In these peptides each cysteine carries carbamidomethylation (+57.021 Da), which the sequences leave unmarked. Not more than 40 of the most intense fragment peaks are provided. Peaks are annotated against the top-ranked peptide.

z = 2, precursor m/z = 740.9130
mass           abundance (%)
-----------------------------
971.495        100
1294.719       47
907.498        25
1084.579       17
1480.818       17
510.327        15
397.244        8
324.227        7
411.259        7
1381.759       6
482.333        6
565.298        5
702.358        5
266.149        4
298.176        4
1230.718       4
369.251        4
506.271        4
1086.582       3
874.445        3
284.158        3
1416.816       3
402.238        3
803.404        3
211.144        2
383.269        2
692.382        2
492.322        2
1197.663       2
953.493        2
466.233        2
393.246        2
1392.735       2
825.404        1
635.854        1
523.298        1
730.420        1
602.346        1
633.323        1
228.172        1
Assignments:
- 211.144: internal PL
- 266.149: b3-18
- 284.158: b3
- 298.176: internal SPL
- 324.227: internal PLL
- 369.251: a4
- 397.244: b4
- 411.259: internal SPLL
- 466.233: y4
- 482.333: a5
- 492.322: b5-18
- 506.271: internal PATHV
- 510.327: b5
- 565.298: y5
- 702.358: y6
- 803.404: y7
- 874.445: y8
- 907.498: y9-64
- 953.493: y9-18
- 971.495: y9
- 1084.579: y10
- 1197.663: y11
- 1230.718: y12-64
- 1294.719: y12
- 1381.759: y13
- 1480.818: precursor
Assignment: VSPLLPATHVTM[Oxidation]AK (very high, 99%)
Modified residues: oxidation on M12
Precursor mass error: -0.3 ppm
Intensity explained: 92%
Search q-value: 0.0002
Stretches of unproven order: T11-K14

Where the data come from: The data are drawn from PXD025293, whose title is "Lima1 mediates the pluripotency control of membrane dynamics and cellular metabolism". Source organism: Mus musculus. Enzyme: trypsin. Spectrometer: timsTOF Pro. Charge deconvolution was applied to those fragments whose charge was readable.